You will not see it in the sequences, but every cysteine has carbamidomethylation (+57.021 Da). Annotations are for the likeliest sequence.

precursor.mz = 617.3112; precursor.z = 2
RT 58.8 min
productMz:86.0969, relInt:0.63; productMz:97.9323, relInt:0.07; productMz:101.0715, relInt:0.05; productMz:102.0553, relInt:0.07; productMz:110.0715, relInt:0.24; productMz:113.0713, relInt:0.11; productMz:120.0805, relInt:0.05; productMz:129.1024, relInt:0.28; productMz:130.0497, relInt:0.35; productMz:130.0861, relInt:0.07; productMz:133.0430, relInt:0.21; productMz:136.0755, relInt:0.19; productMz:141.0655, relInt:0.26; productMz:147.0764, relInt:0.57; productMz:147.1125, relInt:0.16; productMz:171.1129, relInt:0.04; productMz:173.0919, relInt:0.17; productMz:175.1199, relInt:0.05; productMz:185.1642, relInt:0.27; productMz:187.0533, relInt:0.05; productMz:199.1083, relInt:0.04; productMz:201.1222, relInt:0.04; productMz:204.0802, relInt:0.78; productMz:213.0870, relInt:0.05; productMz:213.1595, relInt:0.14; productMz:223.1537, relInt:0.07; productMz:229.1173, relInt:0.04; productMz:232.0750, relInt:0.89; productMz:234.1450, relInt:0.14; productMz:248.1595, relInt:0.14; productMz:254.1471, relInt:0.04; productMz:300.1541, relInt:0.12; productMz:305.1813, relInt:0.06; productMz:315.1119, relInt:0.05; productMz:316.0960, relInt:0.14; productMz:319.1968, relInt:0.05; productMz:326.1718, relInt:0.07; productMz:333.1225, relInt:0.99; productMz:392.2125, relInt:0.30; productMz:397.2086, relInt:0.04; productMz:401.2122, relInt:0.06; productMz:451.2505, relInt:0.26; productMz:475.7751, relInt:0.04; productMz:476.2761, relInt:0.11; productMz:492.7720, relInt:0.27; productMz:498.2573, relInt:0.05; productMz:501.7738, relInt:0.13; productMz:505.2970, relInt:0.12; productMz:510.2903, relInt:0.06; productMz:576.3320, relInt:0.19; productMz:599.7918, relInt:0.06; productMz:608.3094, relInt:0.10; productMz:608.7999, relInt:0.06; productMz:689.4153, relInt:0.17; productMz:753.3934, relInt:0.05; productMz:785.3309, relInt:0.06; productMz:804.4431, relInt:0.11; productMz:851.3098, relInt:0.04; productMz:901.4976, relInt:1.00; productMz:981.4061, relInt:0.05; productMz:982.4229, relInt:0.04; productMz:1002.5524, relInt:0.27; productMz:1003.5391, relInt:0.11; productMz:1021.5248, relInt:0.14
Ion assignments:
  147.1125 y1
  234.1450 y2
  305.1813 y3
  392.2125 y4
  505.2970 y5
  576.3320 y6
  689.4153 y7
  804.4431 y8
  901.4976 y9
  451.2505 y9(2+)
  1002.5524 y10
  501.7738 y10(2+)
  232.0750 b2
  333.1225 b3
  129.1024 y1-H2O
  130.0861 y1-NH3
  492.7720 y10-H2O(2+)
  315.1119 b3-H2O
  133.0430 a1
  204.0802 a2
  608.3094 precursor-H2O(2+)
  608.7999 precursor-NH3(2+)
  171.1129 internal TP-CO
  173.0919 internal AT
  199.1083 internal TP
  201.1222 internal IS
  213.0870 internal PD
  229.1173 internal DI
  300.1541 internal DIA
  326.1718 internal PDI
  397.2086 internal PDIA
  510.2903 internal PDIAI
  86.0969 L/I immonium
Matches:
1. CATPDIAISASK 99%
Formula: C51H88N14O19S | Monoisotopic mass: 1232.6071 Da | Precursor mass error: +0.6 ppm | Bonds covered: 10 of 11 | Protein: RRM domain-containing protein (NEMVEDRAFT_v1g216000, A7SQW0) | Protein's organism: Nematostella vectensis | Residues the ladder does not order: C1-A2

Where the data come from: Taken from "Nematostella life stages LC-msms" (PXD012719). organism=Nematostella vectensis. Digestion protease: trypsin. Precursors were fragmented using HCD; instrument: Q Exactive.